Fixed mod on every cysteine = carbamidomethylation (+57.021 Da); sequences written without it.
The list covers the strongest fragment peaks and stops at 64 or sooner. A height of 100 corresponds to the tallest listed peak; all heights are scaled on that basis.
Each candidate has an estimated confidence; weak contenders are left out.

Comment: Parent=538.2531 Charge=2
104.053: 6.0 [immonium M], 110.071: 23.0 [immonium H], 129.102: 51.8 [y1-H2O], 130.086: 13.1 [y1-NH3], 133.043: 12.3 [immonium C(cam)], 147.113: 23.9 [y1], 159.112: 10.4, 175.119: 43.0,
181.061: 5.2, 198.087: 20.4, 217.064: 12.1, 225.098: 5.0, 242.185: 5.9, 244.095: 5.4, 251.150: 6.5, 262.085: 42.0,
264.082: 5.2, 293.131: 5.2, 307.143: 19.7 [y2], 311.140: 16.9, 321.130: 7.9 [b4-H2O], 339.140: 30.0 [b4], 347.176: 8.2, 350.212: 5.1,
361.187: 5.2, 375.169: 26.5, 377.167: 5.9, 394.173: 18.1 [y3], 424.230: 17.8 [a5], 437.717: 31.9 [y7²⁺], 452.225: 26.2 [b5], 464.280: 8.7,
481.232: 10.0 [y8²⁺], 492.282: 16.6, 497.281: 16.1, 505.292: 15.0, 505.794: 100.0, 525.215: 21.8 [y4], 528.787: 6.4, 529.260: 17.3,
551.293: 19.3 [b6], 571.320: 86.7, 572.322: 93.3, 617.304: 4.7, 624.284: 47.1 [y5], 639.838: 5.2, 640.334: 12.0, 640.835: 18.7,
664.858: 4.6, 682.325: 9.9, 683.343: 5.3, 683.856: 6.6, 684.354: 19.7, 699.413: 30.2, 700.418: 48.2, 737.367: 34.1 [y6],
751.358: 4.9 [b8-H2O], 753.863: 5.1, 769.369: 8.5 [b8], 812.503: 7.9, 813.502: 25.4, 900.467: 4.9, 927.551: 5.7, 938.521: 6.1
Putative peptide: GGSHIVMSCK, 0.99
Error: -3.1 ppm
Matched intensity: 34%
Backbone bonds with an ion: 8 of 9
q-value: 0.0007
Neutral mass: 1074.492 Da
Termini: one end was not made by the enzyme
Order taken from the database: none

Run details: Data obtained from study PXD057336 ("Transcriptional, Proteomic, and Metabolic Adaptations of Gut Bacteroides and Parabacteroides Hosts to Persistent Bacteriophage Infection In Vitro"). Digestion was done with trypsin. Mass spectrometer: Orbitrap Exploris 480. Fragmentation method: HCD.